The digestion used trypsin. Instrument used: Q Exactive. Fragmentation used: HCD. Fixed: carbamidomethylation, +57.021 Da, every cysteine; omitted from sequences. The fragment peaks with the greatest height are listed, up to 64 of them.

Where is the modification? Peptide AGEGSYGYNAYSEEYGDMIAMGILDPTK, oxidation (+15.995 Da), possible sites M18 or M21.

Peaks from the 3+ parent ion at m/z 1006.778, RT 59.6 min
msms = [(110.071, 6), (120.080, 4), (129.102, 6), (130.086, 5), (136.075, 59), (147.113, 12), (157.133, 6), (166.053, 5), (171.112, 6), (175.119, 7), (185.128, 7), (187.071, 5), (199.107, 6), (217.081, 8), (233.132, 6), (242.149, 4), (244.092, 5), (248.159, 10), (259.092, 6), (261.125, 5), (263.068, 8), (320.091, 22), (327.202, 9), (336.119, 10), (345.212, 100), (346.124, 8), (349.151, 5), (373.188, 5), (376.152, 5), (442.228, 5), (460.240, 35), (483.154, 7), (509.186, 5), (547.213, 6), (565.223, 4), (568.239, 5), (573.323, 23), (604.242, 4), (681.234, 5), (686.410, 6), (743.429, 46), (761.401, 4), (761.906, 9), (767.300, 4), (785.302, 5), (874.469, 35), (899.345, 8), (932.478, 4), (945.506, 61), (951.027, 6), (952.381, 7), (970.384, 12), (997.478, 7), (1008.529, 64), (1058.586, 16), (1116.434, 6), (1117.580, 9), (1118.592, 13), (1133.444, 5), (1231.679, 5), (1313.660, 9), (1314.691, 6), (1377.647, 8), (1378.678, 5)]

On the basis of y8 at 874.469, y9 at 945.506 and y10 at 1058.586, the site that fits is M18, not M21. So it is M18: AGEGSYGYNAYSEEYGDM[Oxidation]IAMGILDPTK.

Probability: 99%
Annotation:
y1: 147.113
y2: 248.159
y3: 345.212
y4: 460.240
y5: 573.323
y6: 686.410
y7: 743.429
y8: 874.469
y9: 945.506
y10: 1058.586
b6: 565.223
b8: 785.302
b9: 899.345
b10: 970.384
b11: 1133.444
y1-H2O: 129.102
y1-NH3: 130.086
y3-H2O: 327.202
y4-H2O: 442.228
b6-H2O: 547.213
b8-H2O: 767.300
b10-H2O: 952.381
b11-NH3: 1116.434
int IA-CO: 157.133
int GI: 171.112
int IA: 185.128
int GE: 187.071
int PT: 199.107
int SE: 217.081
int M[Oxidation]I-CO: 233.132
int GEG: 244.092
int EE: 259.092
int M[Oxidation]I: 261.125
int DM[Oxidation]: 263.068
int GDM[Oxidation]: 320.091
int YGD: 336.119
int SEE: 346.124
int YNA: 349.151
int IAMG: 373.188
int DM[Oxidation]I: 376.152
int YGDM[Oxidation]: 483.154
int YSEE: 509.186
imm(Y): 136.075